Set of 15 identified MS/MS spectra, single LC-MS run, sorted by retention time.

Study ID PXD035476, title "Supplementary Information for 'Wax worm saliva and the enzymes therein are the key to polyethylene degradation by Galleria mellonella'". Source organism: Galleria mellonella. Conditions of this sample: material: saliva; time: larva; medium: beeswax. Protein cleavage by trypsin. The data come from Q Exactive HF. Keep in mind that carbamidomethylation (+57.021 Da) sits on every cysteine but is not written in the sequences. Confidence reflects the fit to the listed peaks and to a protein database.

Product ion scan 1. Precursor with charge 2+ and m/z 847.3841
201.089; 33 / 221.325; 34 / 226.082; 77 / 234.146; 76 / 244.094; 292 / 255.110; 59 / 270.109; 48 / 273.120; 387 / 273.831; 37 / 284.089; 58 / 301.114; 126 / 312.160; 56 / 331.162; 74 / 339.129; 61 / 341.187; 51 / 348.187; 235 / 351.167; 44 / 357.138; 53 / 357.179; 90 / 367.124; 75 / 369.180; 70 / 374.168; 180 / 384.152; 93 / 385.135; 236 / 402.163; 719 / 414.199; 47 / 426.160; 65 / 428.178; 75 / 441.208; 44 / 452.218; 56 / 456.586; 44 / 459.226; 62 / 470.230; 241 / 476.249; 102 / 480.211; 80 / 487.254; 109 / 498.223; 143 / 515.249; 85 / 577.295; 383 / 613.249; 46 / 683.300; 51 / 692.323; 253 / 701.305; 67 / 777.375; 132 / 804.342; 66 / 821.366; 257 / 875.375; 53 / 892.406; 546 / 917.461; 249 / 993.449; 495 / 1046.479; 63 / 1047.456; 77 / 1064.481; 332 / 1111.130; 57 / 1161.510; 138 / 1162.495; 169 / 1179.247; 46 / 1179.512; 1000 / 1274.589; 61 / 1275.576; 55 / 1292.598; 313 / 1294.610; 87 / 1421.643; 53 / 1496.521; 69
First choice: TGNEIDATAEDTQNSK (confidence 0.99)
Matched peaks:
201.09 → internal-AE
226.08 → internal-NE-H2O
234.15 → y2
244.09 → internal-NE
255.11 → b3-H2O
273.12 → b3
301.11 → internal-GNE
331.16 → y3-NH3
348.19 → y3
357.18 → internal-NEI
374.17 → a4
384.15 → b4-H2O
385.14 → b4-NH3
402.16 → b4
414.20 → internal-GNEI
459.23 → y4-NH3
476.25 → y4
487.25 → a5
498.22 → b5-NH3
515.25 → b5
577.30 → y5
613.25 → b6-NH3
683.30 → b7-H2O
692.32 → y6
701.31 → b7
804.34 → y7-NH3
821.37 → y7
875.38 → y8-NH3
892.41 → y8
993.45 → y9
1046.48 → y10-H2O
1047.46 → y10-NH3
1064.48 → y10
1161.51 → y11-H2O
1162.50 → y11-NH3
1179.51 → y11
1274.59 → y12-H2O
1275.58 → y12-NH3
1292.60 → y12
1421.64 → y13

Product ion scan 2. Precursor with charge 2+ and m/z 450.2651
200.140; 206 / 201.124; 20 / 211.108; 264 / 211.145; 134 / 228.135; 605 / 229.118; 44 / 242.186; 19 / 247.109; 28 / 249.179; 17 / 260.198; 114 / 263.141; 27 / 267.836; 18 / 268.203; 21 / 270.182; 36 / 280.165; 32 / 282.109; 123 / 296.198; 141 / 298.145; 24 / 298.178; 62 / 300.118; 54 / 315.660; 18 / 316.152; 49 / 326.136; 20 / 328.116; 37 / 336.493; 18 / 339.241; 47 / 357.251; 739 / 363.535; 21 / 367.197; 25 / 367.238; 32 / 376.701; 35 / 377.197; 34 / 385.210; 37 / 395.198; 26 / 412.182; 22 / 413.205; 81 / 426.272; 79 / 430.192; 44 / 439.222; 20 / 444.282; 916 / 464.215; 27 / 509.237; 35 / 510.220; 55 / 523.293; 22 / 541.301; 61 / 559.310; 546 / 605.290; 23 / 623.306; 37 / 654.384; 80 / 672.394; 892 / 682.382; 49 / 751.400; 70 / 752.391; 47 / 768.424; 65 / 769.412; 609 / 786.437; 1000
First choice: LNLDSPIK (confidence 0.99)
Matched peaks:
200.14 → a2
201.12 → internal-LD-CO
211.11 → b2-NH3
211.15 → internal-PI
228.14 → b2
229.12 → internal-LD
242.19 → y2-H2O
260.20 → y2
280.17 → internal-SPI-H2O
282.11 → internal-DSP-H2O
298.18 → internal-SPI
300.12 → internal-DSP
316.15 → internal-LDS
339.24 → y3-H2O
357.25 → y3
385.21 → y7-NH3^2+
413.21 → internal-LDSP
426.27 → y4-H2O
430.19 → internal-NLDS
439.22 → b4-NH3
444.28 → y4
541.30 → y5-H2O
559.31 → y5
623.31 → b6-NH3
654.38 → y6-H2O
672.39 → y6
768.42 → y7-H2O
769.41 → y7-NH3
786.44 → y7

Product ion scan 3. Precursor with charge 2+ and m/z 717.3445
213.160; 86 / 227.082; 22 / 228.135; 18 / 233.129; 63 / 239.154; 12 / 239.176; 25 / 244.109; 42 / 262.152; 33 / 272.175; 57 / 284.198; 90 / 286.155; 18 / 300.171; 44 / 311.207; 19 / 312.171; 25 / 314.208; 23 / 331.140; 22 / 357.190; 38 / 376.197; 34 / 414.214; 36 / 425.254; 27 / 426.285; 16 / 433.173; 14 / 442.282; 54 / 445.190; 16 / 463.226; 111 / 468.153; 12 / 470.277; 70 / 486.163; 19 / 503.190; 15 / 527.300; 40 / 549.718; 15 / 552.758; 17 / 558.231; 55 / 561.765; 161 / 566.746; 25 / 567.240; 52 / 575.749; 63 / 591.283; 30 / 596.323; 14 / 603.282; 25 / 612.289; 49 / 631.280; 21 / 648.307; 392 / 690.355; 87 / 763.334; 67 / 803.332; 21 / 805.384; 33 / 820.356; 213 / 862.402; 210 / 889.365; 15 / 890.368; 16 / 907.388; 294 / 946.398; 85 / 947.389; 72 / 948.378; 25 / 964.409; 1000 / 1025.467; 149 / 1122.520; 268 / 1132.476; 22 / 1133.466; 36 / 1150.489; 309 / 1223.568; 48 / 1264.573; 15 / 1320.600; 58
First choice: IGLWGSGDGQSNSR (confidence 0.99)
Matched peaks:
244.11 → internal-WG
262.15 → y2
272.18 → internal-LW-CO
284.20 → b3
300.17 → internal-LW
331.14 → internal-WGS
357.19 → internal-GLW
376.20 → y3
414.21 → internal-GLWG
442.28 → a4
445.19 → y9-H2O^2+
463.23 → y4
470.28 → b4
527.30 → b5
566.75 → y11-H2O^2+
567.24 → y11-NH3^2+
575.75 → y11^2+
591.28 → y5
596.32 → b6-H2O
631.28 → y6-NH3
648.31 → y6
763.33 → y7
803.33 → y8-NH3
820.36 → y8
890.37 → y9-NH3
907.39 → y9
946.40 → y10-H2O
947.39 → y10-NH3
964.41 → y10
1132.48 → y11-H2O
1133.47 → y11-NH3
1150.49 → y11
1320.60 → y13

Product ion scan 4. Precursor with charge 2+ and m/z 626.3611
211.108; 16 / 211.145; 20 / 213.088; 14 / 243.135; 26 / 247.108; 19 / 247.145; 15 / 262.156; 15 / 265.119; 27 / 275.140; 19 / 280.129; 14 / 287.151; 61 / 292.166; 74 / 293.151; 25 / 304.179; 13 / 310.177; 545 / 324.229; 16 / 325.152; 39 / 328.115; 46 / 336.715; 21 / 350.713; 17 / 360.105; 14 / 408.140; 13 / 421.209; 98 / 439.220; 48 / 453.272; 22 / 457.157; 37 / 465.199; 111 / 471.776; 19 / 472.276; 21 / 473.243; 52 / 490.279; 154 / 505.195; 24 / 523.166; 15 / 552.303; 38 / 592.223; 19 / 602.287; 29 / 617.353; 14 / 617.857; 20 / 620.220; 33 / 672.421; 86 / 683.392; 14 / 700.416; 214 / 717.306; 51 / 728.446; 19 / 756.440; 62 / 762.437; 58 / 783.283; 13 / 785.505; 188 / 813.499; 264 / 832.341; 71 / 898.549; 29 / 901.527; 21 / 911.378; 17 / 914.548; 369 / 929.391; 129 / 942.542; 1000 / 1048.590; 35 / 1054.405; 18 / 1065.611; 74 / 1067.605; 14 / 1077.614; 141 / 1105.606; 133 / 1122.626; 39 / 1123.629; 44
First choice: SVFRPIIEYK (confidence 0.99)
Matched peaks:
211.15 → internal-PI
243.14 → internal-IE
247.15 → internal-VF
292.17 → y2-H2O
293.15 → y2-NH3
304.18 → internal-FR
310.18 → y2
324.23 → internal-PII
350.71 → b6^2+
421.21 → y3-H2O
439.22 → y3
453.27 → internal-PIIE
471.78 → b8^2+
472.28 → b8^2+ M+1
490.28 → b4
552.30 → y4
617.35 → precursor-H2O^2+
617.86 → precursor-H2O^2+ M+1
672.42 → a6
683.39 → b6-NH3
700.42 → b6
762.44 → y6
785.51 → a7
813.50 → b7
914.55 → a8
942.54 → b8
1048.59 → y8-NH3
1065.61 → y8
1077.61 → a9
1105.61 → b9

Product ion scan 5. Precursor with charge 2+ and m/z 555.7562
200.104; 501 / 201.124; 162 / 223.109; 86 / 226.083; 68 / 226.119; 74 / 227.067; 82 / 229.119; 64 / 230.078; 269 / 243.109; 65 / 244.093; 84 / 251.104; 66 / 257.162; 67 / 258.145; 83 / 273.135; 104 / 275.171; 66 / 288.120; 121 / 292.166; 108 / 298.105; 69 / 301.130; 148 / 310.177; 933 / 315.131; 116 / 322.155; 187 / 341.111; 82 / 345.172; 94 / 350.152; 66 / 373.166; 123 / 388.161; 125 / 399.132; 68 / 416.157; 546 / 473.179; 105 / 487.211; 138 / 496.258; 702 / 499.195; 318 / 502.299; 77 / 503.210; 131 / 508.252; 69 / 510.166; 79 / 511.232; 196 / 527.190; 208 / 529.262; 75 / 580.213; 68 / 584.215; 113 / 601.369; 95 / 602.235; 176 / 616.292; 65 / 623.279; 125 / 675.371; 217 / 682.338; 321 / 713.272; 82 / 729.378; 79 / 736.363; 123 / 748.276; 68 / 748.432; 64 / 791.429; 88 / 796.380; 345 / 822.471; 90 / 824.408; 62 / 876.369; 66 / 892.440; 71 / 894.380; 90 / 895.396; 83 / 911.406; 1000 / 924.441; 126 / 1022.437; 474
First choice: AQDNWWYK (confidence 0.99)
Matched peaks:
200.10 → b2
230.08 → internal-DN
244.09 → internal-QD
273.14 → internal-NW-CO
292.17 → y2-H2O
298.11 → b3-NH3
301.13 → internal-NW
310.18 → y2
315.13 → b3
322.16 → internal-WY-CO
345.17 → internal-WW-CO
350.15 → internal-WY
373.17 → internal-WW
416.16 → internal-DNW
487.21 → internal-NWW
496.26 → y3
511.23 → y7-H2O^2+
602.24 → internal-DNWW
682.34 → y4
796.38 → y5
894.38 → y6-NH3
911.41 → y6
1022.44 → y7-NH3

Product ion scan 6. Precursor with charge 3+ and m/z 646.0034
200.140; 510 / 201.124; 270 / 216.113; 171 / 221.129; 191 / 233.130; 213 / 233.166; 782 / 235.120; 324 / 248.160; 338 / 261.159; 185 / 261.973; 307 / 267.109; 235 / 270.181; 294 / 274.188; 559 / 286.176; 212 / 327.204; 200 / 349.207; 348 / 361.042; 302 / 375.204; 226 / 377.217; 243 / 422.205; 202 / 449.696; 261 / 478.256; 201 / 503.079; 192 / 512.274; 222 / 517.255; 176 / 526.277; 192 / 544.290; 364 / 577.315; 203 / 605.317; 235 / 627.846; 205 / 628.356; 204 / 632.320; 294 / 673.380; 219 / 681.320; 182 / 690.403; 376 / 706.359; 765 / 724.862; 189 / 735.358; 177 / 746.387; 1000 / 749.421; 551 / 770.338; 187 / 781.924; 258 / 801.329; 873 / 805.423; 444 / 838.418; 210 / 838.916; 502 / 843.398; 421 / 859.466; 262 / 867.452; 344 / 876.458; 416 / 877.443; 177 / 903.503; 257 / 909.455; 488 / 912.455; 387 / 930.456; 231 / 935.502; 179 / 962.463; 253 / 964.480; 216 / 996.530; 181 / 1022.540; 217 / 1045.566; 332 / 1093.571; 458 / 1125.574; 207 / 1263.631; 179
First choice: LFNLWHEHLPHYTTK (confidence 0.99)
Matched peaks:
233.17 → a2
248.16 → y2
261.16 → b2
349.21 → y3
375.20 → b3
512.27 → y4
517.26 → internal-HEHL
724.86 → y11^2+
746.39 → y6
838.42 → y13^2+
859.47 → y7
996.53 → y8
1125.57 → y9

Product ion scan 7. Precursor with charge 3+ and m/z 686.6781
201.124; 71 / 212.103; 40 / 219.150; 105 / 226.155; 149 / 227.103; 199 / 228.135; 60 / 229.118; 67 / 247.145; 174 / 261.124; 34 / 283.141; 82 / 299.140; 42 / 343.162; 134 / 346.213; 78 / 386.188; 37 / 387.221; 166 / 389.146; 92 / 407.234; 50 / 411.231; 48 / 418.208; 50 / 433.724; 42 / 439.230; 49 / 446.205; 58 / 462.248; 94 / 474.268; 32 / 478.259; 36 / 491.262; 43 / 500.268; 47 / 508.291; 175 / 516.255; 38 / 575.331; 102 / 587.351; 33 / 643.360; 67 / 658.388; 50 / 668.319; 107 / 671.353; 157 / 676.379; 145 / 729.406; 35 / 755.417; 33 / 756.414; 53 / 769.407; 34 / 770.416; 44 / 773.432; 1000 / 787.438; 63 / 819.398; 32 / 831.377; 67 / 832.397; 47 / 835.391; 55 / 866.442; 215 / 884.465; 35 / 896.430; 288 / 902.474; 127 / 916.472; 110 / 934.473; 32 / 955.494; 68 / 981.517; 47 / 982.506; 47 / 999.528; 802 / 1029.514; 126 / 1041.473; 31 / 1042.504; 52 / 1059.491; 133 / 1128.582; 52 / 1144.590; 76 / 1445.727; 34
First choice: LDCPKPNAYPEPTITWR (confidence 0.99)
Matched peaks:
201.12 → a2
212.10 → internal-PN
226.16 → internal-PK
227.10 → internal-PE
229.12 → b2
261.12 → internal-YP
283.14 → internal-PNA
299.14 → b5-NH3^2+
386.19 → internal-CPK
387.22 → y6^2+
389.15 → b3
446.21 → internal-PNAY
462.25 → y3
491.26 → y8-H2O^2+
500.27 → y8^2+
508.29 → internal-PKPNA
575.33 → y4
671.35 → internal-PKPNAY
676.38 → y5
755.42 → y6-H2O
773.43 → y6
884.47 → y7-H2O
896.43 → b8
902.47 → y7
981.52 → y8-H2O
982.51 → y8-NH3
999.53 → y8
1029.51 → precursor^2+
1059.49 → b9
1144.59 → y9-H2O

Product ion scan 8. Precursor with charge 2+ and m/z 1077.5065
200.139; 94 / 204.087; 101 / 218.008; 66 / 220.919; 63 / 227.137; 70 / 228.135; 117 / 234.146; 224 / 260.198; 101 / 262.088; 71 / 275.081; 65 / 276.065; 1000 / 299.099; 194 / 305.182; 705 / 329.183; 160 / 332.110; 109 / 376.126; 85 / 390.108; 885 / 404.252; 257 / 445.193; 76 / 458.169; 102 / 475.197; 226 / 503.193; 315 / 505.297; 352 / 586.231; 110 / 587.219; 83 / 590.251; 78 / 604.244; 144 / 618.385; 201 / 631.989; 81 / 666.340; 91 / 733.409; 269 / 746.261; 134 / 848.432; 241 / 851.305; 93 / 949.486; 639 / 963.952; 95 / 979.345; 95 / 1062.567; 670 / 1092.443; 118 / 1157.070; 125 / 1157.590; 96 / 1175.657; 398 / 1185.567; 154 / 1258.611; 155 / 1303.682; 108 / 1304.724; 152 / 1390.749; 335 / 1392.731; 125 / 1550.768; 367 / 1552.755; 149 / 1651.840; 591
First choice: DCNITCSQLLTDDITVASK (confidence 0.99)
Matched peaks:
200.14 → internal-NI-CO
228.14 → internal-NI
234.15 → y2
262.09 → internal-TC
275.08 → internal-CN
276.07 → b2
305.18 → y3
329.18 → internal-NIT
332.11 → internal-TDD
376.13 → internal-CSQ
390.11 → b3
404.25 → y4
445.19 → internal-LTDD
475.20 → a4
503.19 → b4
505.30 → y5
586.23 → b5-H2O
587.22 → b5-NH3
604.24 → b5
618.39 → y6
733.41 → y7
746.26 → b6-H2O
848.43 → y8
851.31 → b7
949.49 → y9
1062.57 → y10
1092.44 → b9
1175.66 → y11
1390.75 → y13
1550.77 → y14
1651.84 → y15

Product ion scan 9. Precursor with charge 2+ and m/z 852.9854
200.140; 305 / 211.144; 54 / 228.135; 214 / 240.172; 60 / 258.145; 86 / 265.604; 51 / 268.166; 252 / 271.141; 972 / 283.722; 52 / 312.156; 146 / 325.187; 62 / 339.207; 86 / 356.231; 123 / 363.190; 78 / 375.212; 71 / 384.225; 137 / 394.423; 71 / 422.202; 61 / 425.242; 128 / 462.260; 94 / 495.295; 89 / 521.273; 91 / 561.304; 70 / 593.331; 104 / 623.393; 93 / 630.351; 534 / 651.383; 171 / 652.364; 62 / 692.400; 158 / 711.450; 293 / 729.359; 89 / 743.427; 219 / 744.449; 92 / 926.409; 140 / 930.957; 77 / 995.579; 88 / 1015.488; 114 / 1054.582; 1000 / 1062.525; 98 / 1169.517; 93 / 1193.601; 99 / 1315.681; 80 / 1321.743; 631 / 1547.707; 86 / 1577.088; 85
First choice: GVNLPGIPVDLPAVSEK (confidence 0.90)
Matched peaks:
200.14 → internal-NL-CO
211.14 → internal-LP
228.14 → internal-NL
258.15 → y2-H2O
268.17 → internal-LPG
271.14 → b3
312.16 → internal-PVD
325.19 → internal-NLP
356.23 → a4
363.19 → y3
384.23 → b4
425.24 → internal-IPVD
462.26 → y4
521.27 → b6-NH3
593.33 → internal-PVDLPA
623.39 → a7
630.35 → y6
651.38 → b7
652.36 → y13-H2O^2+
743.43 → y7
1054.58 → y10
1321.74 → y13

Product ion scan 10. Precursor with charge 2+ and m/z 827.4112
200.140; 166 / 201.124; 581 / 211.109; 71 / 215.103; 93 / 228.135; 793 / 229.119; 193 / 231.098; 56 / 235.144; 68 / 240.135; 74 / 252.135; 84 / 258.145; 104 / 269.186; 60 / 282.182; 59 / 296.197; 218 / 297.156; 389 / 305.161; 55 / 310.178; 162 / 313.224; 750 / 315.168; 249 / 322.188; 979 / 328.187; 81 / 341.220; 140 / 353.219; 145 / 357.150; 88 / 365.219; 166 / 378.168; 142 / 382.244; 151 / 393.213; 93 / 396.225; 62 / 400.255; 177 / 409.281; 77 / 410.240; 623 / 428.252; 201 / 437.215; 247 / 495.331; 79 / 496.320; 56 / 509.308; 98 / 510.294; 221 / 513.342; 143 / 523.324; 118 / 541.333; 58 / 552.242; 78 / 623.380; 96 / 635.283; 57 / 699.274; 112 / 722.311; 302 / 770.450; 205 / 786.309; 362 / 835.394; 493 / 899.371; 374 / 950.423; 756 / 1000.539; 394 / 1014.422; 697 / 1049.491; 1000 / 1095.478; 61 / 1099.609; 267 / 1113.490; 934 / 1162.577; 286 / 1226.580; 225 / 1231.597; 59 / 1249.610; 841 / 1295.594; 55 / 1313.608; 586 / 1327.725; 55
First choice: LGGISIVDLSM[Oxidation]DDFR (confidence 0.99)
Matched peaks:
200.14 → a3
228.14 → b3
240.14 → internal-GIS-H2O
258.15 → internal-GIS
305.16 → y2-NH3
313.22 → a4
315.17 → internal-GGIS
322.19 → y2
328.19 → internal-IVD
341.22 → b4
400.26 → a5
410.24 → b5-H2O
428.25 → b5
437.22 → y3
513.34 → a6
523.32 → b6-H2O
541.33 → b6
552.24 → y4
635.28 → y5-CH4SO
699.27 → y5
722.31 → y6-CH4SO
786.31 → y6
835.39 → y7-CH4SO
950.42 → y8-CH4SO
1014.42 → y8
1049.49 → y9-CH4SO
1095.48 → y9-H2O
1113.49 → y9
1162.58 → y10-CH4SO
1226.58 → y10
1249.61 → y11-CH4SO
1295.59 → y11-H2O
1313.61 → y11

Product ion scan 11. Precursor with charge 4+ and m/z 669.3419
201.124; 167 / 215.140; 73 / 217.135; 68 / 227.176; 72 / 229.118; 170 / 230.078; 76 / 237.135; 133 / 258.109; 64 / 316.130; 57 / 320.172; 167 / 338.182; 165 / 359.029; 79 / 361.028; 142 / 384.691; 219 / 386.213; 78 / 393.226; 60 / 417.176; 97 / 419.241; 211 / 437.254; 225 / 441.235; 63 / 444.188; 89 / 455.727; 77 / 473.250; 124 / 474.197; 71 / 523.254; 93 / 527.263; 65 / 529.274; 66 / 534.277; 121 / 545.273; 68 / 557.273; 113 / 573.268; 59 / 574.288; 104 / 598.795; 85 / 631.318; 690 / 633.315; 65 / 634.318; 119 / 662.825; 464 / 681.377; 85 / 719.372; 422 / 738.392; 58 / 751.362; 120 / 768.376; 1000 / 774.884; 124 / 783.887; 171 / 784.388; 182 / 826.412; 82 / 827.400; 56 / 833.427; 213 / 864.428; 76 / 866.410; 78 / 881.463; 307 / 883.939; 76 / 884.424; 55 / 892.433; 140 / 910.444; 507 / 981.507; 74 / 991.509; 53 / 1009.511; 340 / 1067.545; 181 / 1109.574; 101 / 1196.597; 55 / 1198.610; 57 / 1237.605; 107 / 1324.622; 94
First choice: VHTVPFGDGVVELGAEWIHGTSPNR (confidence 0.99)
Matched peaks:
201.12 → internal-TV
229.12 → internal-VE
230.08 → internal-GDG
237.14 → b2
258.11 → internal-GAE
316.13 → internal-EW
320.17 → b3-H2O
338.18 → b3
384.69 → y7^2+
386.21 → y3
417.18 → internal-PFGD
419.24 → b4-H2O
437.25 → b4
441.24 → y8^2+
444.19 → internal-GAEW
455.73 → b9^2+
473.25 → y4
474.20 → internal-PFGDG
534.28 → y9^2+
557.27 → y5-NH3
573.27 → internal-PFGDGV
574.29 → y5
598.80 → y10^2+
631.32 → y6
634.32 → y11^2+
662.83 → y12^2+
681.38 → b6
719.37 → y13^2+
738.39 → b7
751.36 → y7-NH3
768.38 → y7
774.88 → y14-H2O^2+
783.89 → y14^2+
784.39 → y14^2+ M+1
833.43 → y15^2+
864.43 → y8-NH3
881.46 → y8
892.43 → b9-H2O
910.44 → b9
991.51 → b10-H2O
1009.51 → b10
1067.55 → y9
1196.60 → y10
1237.61 → b12
1324.62 → y12

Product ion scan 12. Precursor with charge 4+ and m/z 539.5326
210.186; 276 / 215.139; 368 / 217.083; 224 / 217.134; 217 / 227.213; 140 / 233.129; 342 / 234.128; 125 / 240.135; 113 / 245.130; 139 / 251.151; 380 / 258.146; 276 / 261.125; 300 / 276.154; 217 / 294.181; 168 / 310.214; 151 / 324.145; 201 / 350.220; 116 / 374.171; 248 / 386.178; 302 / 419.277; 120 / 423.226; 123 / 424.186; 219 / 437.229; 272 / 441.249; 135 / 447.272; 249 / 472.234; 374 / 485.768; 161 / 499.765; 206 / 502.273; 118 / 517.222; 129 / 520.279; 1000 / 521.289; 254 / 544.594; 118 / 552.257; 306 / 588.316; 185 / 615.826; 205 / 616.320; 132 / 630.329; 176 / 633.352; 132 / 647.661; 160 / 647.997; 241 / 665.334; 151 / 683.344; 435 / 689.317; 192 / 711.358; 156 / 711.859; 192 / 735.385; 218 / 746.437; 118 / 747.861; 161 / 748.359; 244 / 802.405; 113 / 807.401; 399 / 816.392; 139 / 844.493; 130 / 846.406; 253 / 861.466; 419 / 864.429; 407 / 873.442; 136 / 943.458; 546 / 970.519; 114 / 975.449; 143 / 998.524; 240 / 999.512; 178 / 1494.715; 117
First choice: TIPVLHWIDHPYYPFEK (confidence 0.99)
Matched peaks:
215.14 → b2
258.15 → y2-H2O
276.15 → y2
294.18 → b3-H2O
310.21 → internal-IPV
350.22 → internal-VLH
374.17 → internal-PFE
423.23 → y3
424.19 → internal-PYY
437.23 → internal-LHW
447.27 → internal-PVLH
472.23 → y7^2+
502.27 → y4-H2O
520.28 → y4
544.59 → y12^3+
552.26 → internal-HWID
633.35 → internal-PVLHW
647.66 → y15^3+
648.00 → y15^3+ M+1
665.33 → y5-H2O
683.34 → y5
746.44 → internal-PVLHWI
747.86 → y11^2+
748.36 → y11^2+ M+1
816.39 → y12^2+
846.41 → y6
864.43 → y13-NH3^2+
943.46 → y7
1494.72 → y11

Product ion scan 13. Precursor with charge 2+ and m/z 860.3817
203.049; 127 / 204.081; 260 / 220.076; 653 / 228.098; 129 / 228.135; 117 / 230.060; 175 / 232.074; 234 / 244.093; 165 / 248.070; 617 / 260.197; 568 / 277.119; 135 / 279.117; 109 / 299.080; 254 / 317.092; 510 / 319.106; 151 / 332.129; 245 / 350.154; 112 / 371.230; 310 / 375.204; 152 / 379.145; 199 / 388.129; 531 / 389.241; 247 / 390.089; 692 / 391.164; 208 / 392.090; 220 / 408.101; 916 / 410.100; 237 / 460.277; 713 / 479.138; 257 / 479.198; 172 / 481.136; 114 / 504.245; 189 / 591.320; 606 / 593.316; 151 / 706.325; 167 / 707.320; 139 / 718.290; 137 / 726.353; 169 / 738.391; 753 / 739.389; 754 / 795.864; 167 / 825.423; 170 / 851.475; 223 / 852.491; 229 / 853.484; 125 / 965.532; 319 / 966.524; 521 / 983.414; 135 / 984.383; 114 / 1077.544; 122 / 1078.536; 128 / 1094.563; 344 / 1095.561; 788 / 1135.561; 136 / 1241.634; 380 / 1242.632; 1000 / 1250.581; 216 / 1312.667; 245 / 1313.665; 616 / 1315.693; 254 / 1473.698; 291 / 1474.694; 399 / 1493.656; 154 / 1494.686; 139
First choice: CSCAFENIFMAELK (confidence 0.99)
Matched peaks:
220.08 → a2
230.06 → b2-H2O
248.07 → b2
260.20 → y2
319.11 → internal-SCA
332.13 → internal-MAE
350.15 → internal-FMA
371.23 → y3-H2O
375.20 → internal-NIF
379.15 → internal-CAF
389.24 → y3
390.09 → b3-H2O
391.16 → internal-FEN
408.10 → b3
460.28 → y4
479.14 → b4
479.20 → internal-FMAE
504.25 → internal-FENI
591.32 → y5
738.39 → y6
851.48 → y7
1077.54 → y9-NH3
1094.56 → y9
1241.63 → y10
1312.67 → y11

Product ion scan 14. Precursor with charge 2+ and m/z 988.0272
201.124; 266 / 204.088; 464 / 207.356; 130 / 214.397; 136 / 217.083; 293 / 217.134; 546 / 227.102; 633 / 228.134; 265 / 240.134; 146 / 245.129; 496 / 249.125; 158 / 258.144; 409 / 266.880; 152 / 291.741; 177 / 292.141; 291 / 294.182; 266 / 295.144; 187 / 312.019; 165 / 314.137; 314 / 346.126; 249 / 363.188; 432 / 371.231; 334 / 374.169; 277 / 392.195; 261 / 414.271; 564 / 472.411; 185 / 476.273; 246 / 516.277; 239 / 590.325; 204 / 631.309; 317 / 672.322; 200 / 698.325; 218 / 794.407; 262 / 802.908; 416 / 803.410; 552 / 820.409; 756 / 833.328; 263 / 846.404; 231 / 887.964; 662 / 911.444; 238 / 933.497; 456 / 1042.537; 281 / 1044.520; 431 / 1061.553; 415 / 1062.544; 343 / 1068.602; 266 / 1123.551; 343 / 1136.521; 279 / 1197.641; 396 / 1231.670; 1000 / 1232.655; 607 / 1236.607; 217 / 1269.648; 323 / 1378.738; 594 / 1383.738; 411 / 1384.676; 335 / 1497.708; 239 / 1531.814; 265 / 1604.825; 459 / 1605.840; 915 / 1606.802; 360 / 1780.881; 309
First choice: LGISPEFGLQITNEISEK (confidence 0.90)
Matched peaks:
258.14 → y2-H2O
314.14 → internal-SPE
363.19 → y3
371.23 → b4
476.27 → y4
794.41 → y14-NH3^2+
802.91 → y14^2+
803.41 → y14^2+ M+1
820.41 → y7
933.50 → y8
1044.52 → y9-NH3
1061.55 → y9
1231.67 → y11
1378.74 → y12
1604.83 → y14

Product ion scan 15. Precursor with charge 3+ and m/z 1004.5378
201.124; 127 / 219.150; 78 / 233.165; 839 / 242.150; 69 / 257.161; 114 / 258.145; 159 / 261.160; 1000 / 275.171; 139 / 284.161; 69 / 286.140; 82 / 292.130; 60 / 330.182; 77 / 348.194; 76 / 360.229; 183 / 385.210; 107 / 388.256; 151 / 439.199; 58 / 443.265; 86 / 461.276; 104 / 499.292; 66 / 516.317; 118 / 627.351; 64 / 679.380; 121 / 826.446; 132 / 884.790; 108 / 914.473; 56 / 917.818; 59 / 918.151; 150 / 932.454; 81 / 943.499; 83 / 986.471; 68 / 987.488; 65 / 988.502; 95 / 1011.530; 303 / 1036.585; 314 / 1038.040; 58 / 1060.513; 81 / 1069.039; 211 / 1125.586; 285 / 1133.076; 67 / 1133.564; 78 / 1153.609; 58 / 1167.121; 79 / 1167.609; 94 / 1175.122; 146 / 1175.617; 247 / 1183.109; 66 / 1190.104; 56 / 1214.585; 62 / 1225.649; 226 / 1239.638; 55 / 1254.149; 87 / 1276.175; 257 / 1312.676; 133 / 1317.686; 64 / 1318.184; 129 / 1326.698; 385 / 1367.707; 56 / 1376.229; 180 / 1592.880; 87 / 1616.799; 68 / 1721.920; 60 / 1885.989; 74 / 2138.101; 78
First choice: LFVTTTVLDHYETALRDPIFYQLQK (confidence 0.99)
Matched peaks:
201.12 → internal-VT
233.17 → a2
242.15 → internal-QL
257.16 → y2-H2O
258.15 → y2-NH3
261.16 → b2
275.17 → y2
292.13 → internal-YQ
330.18 → internal-FVT-H2O
348.19 → internal-FVT
360.23 → b3
388.26 → y3
439.20 → internal-FYQ
443.27 → b4-H2O
461.28 → b4
499.29 → y4-NH3
516.32 → y4
679.38 → y5
826.45 → y6
884.79 → y22^3+
917.82 → y23^3+
918.15 → y23^3+ M+1
988.50 → b17^2+
1011.53 → y16^2+
1036.59 → y8
1069.04 → y17^2+
1125.59 → y18^2+
1167.12 → b20^2+
1175.12 → y19^2+
1175.62 → y19^2+ M+1
1225.65 → y20^2+
1239.64 → b21-H2O^2+
1276.18 → y21^2+
1312.68 → b22^2+
1317.69 → y22-H2O^2+
1318.18 → y22-NH3^2+
1326.70 → y22^2+
1367.71 → y23-NH3^2+
1376.23 → y23^2+
1592.88 → y13
1721.92 → y14